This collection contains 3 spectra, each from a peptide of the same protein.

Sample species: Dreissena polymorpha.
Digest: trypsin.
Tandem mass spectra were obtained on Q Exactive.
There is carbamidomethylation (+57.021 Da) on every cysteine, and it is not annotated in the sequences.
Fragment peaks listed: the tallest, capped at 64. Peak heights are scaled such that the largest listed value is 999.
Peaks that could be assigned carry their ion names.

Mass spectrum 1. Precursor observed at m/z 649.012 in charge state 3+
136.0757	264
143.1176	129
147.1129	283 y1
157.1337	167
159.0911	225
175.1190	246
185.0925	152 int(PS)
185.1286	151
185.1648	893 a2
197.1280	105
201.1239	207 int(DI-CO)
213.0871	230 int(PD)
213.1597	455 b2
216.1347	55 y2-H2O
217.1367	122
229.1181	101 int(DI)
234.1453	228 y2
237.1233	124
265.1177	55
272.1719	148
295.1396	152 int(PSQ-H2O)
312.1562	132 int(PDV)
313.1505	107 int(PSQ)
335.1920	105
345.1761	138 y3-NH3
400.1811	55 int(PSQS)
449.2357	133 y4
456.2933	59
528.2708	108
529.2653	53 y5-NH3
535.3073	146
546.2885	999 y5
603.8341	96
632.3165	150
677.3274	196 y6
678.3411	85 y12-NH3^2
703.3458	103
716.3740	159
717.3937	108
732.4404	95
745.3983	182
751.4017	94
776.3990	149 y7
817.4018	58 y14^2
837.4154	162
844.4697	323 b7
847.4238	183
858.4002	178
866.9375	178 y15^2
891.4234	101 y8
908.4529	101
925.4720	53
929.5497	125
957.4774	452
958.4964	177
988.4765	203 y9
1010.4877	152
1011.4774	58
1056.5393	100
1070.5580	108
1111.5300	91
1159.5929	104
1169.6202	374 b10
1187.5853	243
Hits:
* VLVNFRDIPDVMPSQSK, probability 99%

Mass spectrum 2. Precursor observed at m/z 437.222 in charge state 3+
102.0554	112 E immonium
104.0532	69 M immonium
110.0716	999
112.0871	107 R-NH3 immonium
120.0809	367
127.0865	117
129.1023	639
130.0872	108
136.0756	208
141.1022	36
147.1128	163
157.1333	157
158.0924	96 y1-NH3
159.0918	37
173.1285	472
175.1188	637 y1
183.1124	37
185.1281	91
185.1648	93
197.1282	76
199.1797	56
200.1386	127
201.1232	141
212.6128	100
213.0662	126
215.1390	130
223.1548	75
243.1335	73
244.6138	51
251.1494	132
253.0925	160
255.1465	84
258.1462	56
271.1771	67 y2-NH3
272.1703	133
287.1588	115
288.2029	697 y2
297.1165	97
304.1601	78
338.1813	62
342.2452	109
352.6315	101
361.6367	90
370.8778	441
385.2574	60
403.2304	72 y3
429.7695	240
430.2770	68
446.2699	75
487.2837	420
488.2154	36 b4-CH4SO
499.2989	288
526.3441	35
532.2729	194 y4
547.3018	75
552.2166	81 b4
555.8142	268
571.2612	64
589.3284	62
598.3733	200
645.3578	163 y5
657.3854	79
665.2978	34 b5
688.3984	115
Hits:
* M[Oxidation]KEM[Oxidation]ILEDLR, probability 99%

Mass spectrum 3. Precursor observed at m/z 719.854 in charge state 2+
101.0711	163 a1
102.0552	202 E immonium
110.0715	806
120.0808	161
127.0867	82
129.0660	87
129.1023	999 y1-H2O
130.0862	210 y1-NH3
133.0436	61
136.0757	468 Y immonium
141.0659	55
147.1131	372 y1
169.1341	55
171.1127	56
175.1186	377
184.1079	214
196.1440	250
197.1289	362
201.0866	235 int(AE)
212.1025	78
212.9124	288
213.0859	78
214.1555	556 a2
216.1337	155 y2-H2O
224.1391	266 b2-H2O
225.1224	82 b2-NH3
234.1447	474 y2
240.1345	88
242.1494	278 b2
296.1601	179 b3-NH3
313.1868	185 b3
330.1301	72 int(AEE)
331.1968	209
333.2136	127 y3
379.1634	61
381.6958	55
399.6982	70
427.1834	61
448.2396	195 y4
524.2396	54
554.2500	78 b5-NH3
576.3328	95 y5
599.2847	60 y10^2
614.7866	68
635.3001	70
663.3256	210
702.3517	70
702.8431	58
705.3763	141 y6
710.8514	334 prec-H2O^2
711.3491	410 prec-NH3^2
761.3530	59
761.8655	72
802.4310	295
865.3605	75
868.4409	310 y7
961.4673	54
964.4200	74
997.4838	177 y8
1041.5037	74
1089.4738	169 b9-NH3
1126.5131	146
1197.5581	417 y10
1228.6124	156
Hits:
* QLAEEYEKDVSK, probability 99%

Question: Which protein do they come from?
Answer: EF-hand domain-containing protein (DPMN_034142, A0A9D4M6Z6).

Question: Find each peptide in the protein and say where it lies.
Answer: QLAEEYEKDVSK (8-19), VLVNFRDIPDVMPSQSK (176-192), MKEMILEDLR (394-403).

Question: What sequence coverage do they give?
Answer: Coverage = 39/558 residues = 7%.